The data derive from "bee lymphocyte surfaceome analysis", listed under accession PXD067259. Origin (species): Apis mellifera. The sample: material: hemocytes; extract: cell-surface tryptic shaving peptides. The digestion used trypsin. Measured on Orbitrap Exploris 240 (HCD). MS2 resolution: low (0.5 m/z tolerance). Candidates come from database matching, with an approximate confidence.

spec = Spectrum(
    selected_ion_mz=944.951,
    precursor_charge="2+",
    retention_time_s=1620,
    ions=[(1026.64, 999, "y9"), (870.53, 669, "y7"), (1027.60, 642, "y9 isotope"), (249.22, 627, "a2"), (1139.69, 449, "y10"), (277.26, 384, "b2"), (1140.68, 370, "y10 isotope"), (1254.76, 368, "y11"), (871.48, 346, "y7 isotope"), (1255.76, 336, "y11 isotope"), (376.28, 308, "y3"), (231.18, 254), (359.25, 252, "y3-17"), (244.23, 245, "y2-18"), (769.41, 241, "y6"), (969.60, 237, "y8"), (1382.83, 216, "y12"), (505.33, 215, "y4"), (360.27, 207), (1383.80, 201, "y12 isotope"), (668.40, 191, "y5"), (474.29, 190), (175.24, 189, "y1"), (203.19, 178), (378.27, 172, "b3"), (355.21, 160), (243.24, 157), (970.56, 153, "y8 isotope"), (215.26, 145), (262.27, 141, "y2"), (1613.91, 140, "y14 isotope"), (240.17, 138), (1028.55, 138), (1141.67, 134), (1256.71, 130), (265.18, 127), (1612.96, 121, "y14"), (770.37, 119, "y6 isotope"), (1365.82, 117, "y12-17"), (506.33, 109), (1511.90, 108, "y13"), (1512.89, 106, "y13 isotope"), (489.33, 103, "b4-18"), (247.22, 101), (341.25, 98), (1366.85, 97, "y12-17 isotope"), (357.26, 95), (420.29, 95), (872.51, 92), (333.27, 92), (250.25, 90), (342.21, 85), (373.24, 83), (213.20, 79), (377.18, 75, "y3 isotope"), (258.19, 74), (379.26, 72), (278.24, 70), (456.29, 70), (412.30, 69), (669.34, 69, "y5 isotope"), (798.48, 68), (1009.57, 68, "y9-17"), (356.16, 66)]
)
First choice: LYTEQDLGVTTYENSR
P(correct): 99%
Next best: none found
Mods: none; Molecular formula: C81H125N21O31; Intensity explained: 72%; Protein: Pentatricopeptide repeat-containing protein 2, mitochondrial (LOC552071, A0A7M7GLW3)